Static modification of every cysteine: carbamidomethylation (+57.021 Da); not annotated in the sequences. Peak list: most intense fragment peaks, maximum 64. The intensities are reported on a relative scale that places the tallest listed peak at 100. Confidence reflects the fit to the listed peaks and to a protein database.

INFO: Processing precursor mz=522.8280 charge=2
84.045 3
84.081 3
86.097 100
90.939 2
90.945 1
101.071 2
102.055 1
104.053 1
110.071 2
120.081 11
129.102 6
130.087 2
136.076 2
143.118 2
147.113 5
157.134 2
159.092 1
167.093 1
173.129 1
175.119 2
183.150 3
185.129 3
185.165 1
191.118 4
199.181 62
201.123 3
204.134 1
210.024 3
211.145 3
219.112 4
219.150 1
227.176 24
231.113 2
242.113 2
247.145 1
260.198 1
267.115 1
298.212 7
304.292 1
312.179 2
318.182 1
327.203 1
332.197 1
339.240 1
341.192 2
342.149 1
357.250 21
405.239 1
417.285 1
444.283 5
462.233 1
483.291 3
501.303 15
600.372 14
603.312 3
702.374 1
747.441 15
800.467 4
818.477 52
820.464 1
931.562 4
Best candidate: IIAFVGSPIK
Match probability: 99%
Theoretical neutral mass: 1043.6379 Da
Mass error: +3.4 ppm
Explained intensity: 88%
Precursor neutral mass: 1043.641 Da
Labelled peaks: 84.081: immonium K-NH3; 86.097: immonium L/I; 120.081: immonium F; 129.102: y1-H2O; 130.087: y1-NH3; 147.113: y1; 157.134: internal IA-CO; 183.150: internal PI-CO; 185.129: internal IA; 191.118: internal AF-CO; 199.181: a2; 211.145: internal PI; 219.112: internal AF; 219.150: internal FV-CO; 227.176: b2; 242.113: internal GSP; 247.145: internal FV; 260.198: y2; 298.212: b3; 318.182: internal AFV; 332.197: internal IAF; 339.240: y3-H2O; 357.250: y3; 444.283: y4; 483.291: y5-H2O; 501.303: y5; 600.372: y6; 747.441: y7; 800.467: y8-H2O; 818.477: y8; 931.562: y9

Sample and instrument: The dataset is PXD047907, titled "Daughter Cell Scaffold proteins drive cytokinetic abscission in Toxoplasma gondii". In terms of species, the sample is from Toxoplasma gondii GT1. Sample details: material: tachyzoites. Peptides were generated by digestion with trypsin. What were the spectra measured on? Q Exactive.